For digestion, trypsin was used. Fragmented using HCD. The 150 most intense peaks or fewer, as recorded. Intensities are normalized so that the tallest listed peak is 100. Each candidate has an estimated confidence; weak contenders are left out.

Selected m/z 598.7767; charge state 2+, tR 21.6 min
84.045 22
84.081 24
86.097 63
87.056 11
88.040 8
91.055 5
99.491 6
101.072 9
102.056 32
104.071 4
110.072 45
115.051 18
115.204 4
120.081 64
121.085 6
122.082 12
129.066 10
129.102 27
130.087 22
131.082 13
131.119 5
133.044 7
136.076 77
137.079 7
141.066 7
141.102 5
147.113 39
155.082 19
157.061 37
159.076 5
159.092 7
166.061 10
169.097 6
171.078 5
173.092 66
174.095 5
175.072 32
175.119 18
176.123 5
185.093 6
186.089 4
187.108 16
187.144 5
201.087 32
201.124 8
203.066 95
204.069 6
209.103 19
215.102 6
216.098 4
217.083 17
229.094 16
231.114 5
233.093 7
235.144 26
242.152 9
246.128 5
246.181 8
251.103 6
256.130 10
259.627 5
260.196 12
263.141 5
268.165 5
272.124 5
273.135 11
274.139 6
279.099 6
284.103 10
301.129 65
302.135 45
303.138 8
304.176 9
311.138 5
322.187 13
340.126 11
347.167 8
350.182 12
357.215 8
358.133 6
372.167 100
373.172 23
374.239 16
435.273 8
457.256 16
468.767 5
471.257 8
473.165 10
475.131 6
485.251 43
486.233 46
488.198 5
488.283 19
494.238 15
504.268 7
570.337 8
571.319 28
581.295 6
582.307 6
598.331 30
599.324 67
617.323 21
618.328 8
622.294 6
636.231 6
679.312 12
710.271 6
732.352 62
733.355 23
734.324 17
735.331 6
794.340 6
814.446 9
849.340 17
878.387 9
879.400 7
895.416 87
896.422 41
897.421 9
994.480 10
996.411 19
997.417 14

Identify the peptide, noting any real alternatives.
SDVYDENNLK
Confidence in the match: very strong, 99%
Other possibilities: none

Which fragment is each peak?
84.045 → imm. E-H2O
84.081 → imm. K-NH3
86.097 → imm. L/I
87.056 → imm. N
88.040 → imm. D
102.056 → imm. E
129.102 → y1-H2O
130.087 → y1-NH3
136.076 → imm. Y
137.079 → imm. Y isotope
147.113 → y1
175.072 → a2
203.066 → b2
204.069 → b2 isotope
260.196 → y2
340.126 → int(ENN-H2O)
357.215 → y3-NH3
358.133 → int(ENN)
374.239 → y3
471.257 → y4-NH3
473.165 → int(DENN)
488.283 → y4
617.323 → y5
618.328 → y5 isotope
732.352 → y6
733.355 → y6 isotope
878.387 → y7-NH3
895.416 → y7
896.422 → y7 isotope
897.421 → y7 2nd isotope
994.480 → y8

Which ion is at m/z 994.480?
It is y8 at m/z 994.480: the last 8 residues (VYDENNLK), charge 1+.